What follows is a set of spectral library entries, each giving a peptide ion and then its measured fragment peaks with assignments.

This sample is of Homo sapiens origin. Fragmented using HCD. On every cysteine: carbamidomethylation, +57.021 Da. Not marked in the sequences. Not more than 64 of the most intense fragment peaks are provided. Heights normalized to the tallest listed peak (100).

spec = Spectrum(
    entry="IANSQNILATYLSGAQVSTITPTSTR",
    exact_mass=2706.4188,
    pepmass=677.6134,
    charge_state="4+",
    peak_list={120.082: 8, 129.067: (6, "internal GA"), 129.103: 6, 136.076: (56, "immonium Y"), 157.134: (9, "a2"), 171.077: 7, 173.129: (18, "internal LS-CO"), 175.120: (15, "y1"), 183.114: (6, "internal LS-H2O"), 185.129: (10, "b2"), 187.145: (7, "internal TI-CO"), 200.104: (7, "internal AQ"), 201.124: (11, "internal LS"), 215.140: (6, "internal TI"), 216.099: (11, "internal SQ"), 228.135: (5, "internal NI"), 237.124: 12, 249.161: 5, 257.125: (9, "internal GAQ"), 268.167: 8, 281.154: (14, "y5++"), 324.194: 5, 344.158: (10, "internal SGAQ"), 363.204: (5, "y3"), 371.197: 6, 409.223: 6, 426.201: 6, 427.741: 6, 443.228: (12, "internal SQNI"), 464.251: (11, "y4"), 501.353: 8, 504.779: 8, 508.242: 6, 526.253: 6, 537.319: 6, 544.272: (7, "y5-NH3"), 551.270: 6, 561.302: (100, "y5"), 611.282: (12, "b6-NH3"), 616.381: 11, 618.323: 20, 628.308: (18, "b6"), 636.350: 8, 662.350: (73, "y6"), 707.338: 7, 708.351: 6, 724.366: (27, "b7-NH3"), 729.466: 15, 741.393: (22, "b7"), 765.395: 13, 775.436: (26, "y7"), 837.449: (8, "b8-NH3"), 854.476: (7, "b8"), 876.483: (19, "y8"), 878.485: 11, 927.496: (27, "y18++"), 945.508: (9, "y9-H2O"), 963.515: (41, "y9"), 1008.553: (15, "b10-H2O"), 1026.557: (9, "b10"), 1052.539: 9, 1062.584: (13, "y10"), 1153.593: 6, 1154.596: 7}
)
Confidence: 0.99